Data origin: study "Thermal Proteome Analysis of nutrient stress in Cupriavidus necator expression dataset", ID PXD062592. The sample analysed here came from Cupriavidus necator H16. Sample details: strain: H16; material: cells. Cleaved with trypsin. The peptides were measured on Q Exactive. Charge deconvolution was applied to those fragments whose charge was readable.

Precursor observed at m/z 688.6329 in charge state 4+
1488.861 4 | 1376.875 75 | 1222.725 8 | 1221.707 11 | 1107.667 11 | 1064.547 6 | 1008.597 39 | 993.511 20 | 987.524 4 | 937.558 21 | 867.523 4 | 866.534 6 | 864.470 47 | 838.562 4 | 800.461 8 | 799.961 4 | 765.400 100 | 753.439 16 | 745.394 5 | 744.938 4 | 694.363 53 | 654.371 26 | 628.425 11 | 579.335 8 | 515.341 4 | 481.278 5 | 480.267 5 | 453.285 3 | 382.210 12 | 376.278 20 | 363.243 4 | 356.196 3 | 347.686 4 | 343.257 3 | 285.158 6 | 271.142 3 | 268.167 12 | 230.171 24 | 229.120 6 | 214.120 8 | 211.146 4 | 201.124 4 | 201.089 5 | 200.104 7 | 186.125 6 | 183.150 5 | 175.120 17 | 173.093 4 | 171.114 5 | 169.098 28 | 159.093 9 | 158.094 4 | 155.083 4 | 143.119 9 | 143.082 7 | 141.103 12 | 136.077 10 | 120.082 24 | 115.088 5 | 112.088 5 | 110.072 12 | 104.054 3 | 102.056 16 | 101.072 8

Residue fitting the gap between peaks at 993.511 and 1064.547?
The residue mass of alanine (A) is 71.037, which matches the gap of 71.036.

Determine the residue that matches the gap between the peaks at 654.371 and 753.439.
Measured gap 99.068 versus residue mass 99.068: a match to valine (V).

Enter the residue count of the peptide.
Number of residues: 25.

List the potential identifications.
[TMT6plex]-SYVDAVEAAQPAVNVAALVGHTALR
Certainty: 0.99

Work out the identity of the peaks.
101.072 [immonium Q]; 102.056 [immonium E]; 110.072 [immonium H]; 112.088 [immonium R-17]; 115.088 [internal-AA-28]; 136.077 [immonium Y]; 141.103 [internal-PA-28]; 143.082 [internal-AA]; 143.119 [internal-AV-28]; 155.083 [internal-TA-18]; 158.094 [y1-17]; 169.098 [internal-PA]; 171.114 [internal-AV]; 173.093 [internal-TA]; 175.120 [y1]; 186.125 [internal-VN-28]; 200.104 [internal-AQ]; 201.089 [internal-EA]; 201.124 [internal-VE-28]; 214.120 [internal-VN]; 229.120 [internal-VE]; 230.171 [intact tag]; 268.167 [internal-PAV]; 271.142 [internal-AAQ]; 285.158 [internal-AVN]; 356.196 [internal-NVAA]; 382.210 [internal-PAVN]; 480.267 [b2]; 481.278 [internal-PAVNV]; 579.335 [b3]; 654.371 [y6]; 694.363 [b4]; 744.938 [y15^2]; 753.439 [y7]; 765.400 [b5]; 799.961 [y16-18^2]; 800.461 [y16-17^2]; 864.470 [b6]; 937.558 [y9]; 993.511 [b7]; 1008.597 [y10]; 1064.547 [b8]; 1107.667 [y11]; 1221.707 [y12]; 1488.861 [y15]